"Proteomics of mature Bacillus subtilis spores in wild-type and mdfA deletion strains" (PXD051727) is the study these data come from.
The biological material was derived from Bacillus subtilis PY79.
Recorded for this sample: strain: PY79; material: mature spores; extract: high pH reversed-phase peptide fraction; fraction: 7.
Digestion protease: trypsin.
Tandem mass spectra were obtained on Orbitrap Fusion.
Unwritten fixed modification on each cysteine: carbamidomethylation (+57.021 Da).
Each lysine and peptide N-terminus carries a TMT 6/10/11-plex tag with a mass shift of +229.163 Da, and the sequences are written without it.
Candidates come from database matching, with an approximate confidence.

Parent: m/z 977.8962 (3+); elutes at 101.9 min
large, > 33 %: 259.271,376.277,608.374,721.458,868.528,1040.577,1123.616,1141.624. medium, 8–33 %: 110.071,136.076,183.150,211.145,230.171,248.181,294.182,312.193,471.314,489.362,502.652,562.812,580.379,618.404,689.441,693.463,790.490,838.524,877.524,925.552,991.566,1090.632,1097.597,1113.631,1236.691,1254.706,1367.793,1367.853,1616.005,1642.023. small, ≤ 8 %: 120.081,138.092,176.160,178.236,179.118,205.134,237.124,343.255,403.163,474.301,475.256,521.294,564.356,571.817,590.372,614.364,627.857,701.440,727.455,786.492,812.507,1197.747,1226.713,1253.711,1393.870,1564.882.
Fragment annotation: 376.277 -> y1 | 489.362 -> y2 | 618.404 -> y3 | 689.441 -> y4 | 790.490 -> y5 | 877.524 -> y6 | 991.566 -> y7 | 1090.632 -> y8 | 1564.882 -> y12 | 343.255 -> b1 | 471.314 -> b2 | 608.374 -> b3 | 721.458 -> b4 | 868.528 -> b5 | 925.552 -> b6 | 1040.577 -> b7 | 1141.624 -> b8 | 1254.706 -> b9 | 627.857 -> b9^2 | 1367.793 -> b10 | 1097.597 -> y18-NH3^2 | 1123.616 -> b8-H2O | 1236.691 -> b9-H2O | 580.379 -> a3 | 693.463 -> a4 | 1113.631 -> a8 | 1226.713 -> a9 | 183.150 -> int. IP-CO | 211.145 -> int. IP | 294.182 -> int. PLT-H2O | 312.193 -> int. PLT | 475.256 -> int. PLTY | 110.071 -> immonium H | 120.081 -> immonium F | 136.076 -> immonium Y | 230.171 -> cleaved tag
Peptide: LQHIFGDTIIPLTYVNSTAEIK
Posterior probability: 0.90
Modifications: only the fixed ones; Elemental formula: C130[13C]8H221N29[15N]2O38; Theoretical neutral mass: 2930.6523 Da; Error: +4.9 ppm; Explained intensity: 78%; Cleavages seen: 18 of 21; Protein: Quinolinate synthase (nadA, Q9KWZ1); Position in protein: 128-149; Measured neutral mass: 2930.667 Da